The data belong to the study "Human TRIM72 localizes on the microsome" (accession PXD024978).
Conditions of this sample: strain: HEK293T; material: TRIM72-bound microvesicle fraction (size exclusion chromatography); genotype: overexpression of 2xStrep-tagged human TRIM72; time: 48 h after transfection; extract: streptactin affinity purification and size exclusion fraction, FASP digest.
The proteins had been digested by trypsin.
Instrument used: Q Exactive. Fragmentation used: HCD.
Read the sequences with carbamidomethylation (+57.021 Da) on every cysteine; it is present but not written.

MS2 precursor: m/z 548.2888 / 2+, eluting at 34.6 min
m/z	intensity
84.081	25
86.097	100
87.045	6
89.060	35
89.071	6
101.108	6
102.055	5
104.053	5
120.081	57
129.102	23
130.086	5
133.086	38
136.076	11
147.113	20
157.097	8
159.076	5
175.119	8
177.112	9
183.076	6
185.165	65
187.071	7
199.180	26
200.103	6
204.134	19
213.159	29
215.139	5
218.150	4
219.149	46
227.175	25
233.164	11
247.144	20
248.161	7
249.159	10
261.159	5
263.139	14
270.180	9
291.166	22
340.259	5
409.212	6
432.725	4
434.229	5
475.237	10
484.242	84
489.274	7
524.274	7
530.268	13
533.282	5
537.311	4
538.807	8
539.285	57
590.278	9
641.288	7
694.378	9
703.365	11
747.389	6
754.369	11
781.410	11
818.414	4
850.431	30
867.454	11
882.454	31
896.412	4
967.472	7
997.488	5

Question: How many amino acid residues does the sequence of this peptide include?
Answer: Residue count: 9.

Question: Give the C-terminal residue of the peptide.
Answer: K (lysine).

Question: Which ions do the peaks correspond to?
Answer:
  147.11 y1 +K
  248.16 y2 +T
  967.47 y8
  484.24 y8++
  475.24 b8++
  129.10 y1-H2O
  130.09 y1-NH3
  101.11 a1
  539.29 precursor-H2O++
  84.08 imm(K-NH3)
  102.06 imm(E)
  104.05 imm(M)

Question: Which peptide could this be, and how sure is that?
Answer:
1) KEM(ox)KDVTTK | 0.95
Likely also present: VLTSGIFETK/2 at m/z 547.81, with b2 213.16, y4 524.27, y6 694.38, y7 781.41, y8 882.45